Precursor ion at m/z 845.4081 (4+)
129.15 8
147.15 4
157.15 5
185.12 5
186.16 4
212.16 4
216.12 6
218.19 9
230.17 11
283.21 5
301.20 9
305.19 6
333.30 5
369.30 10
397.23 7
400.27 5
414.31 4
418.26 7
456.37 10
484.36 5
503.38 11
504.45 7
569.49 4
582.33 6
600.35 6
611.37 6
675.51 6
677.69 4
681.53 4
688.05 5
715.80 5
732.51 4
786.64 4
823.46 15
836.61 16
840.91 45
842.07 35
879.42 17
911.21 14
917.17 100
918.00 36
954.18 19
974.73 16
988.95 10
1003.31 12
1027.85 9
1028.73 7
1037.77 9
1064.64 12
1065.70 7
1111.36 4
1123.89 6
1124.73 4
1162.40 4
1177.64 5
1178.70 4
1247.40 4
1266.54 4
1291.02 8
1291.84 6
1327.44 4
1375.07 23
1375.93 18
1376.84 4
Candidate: QTAISQPASGNTFSHHSMVSMLGKGFGDVGEAK at M+2, probability 0.95
Modifications: none; Chemical formula: C144H226N42O48S2; Theoretical neutral mass: 3375.5976 Da; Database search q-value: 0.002; Source protein: Ubiquitin-associated protein 2-like (UBAP2L, Q14157); Position in protein: 321-353; Taxon: Homo sapiens; Residues the ladder does not order: Q1-T2, S5-Q6, P7-S9, G10-T12, S14-M21, G23-K24, G25-F26, G27-D28, V29-E31
Interpreted peaks:
129.15 8 y1-H2O
147.15 4 y1
157.15 5 ?
185.12 5 ?
186.16 4 ?
212.16 4 b2-H2O
216.12 6 ?
218.19 9 y2
230.17 11 b2
283.21 5 b3-H2O
301.20 9 b3
305.19 6 ?
333.30 5 ?
369.30 10 ?
397.23 7 b4-NH3
400.27 5 ?
414.31 4 b4
418.26 7 ?
456.37 10 ?
484.36 5 b5-NH3
503.38 11 y5
504.45 7 ?
569.49 4 ?
582.33 6 ?
600.35 6 y6-H2O
611.37 6 b6-H2O
675.51 6 y7
677.69 4 ?
681.53 4 ?
688.05 5 ?
715.80 5 ?
732.51 4 ?
786.64 4 ?
823.46 15 ?
836.61 16 ?
840.91 45 ?
842.07 35 ?
879.42 17 y9
911.21 14 y27-H2O+++ or y27-NH3+++
917.17 100 ?
918.00 36 ?
954.18 19 ?
974.73 16 ?
988.95 10 y29+++
1003.31 12 ?
1027.85 9 ?
1028.73 7 ?
1037.77 9 y20++
1064.64 12 y11
1065.70 7 y11 isotope
1111.36 4 y21++
1123.89 6 ?
1124.73 4 ?
1162.40 4 ?
1177.64 5 y12
1178.70 4 y12 isotope
1247.40 4 y24++
1266.54 4 ?
1291.02 8 ?
1291.84 6 ?
1327.44 4 ?
1375.07 23 y27++
1375.93 18 ?
1376.84 4 ?

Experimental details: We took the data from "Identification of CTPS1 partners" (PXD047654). The sample comes from Homo sapiens. The study asks which proteins associate with the CTP synthetase CTPS1. GFP-tagged CTPS1 or GFP alone was stably expressed in CTPS1-knockout HEK293T cells and pulled down with anti-GFP beads for interactor identification by LC-MS/MS, with four independent samples per bait. Experimental condition: strain: HEK293T; material: cells; extract: GFP-Trap immunoprecipitate, on-bead tryptic digest. The digesting enzyme was trypsin. Instrument = Orbitrap Fusion; fragmentation = HCD. MS2 resolution: low (0.5 m/z tolerance).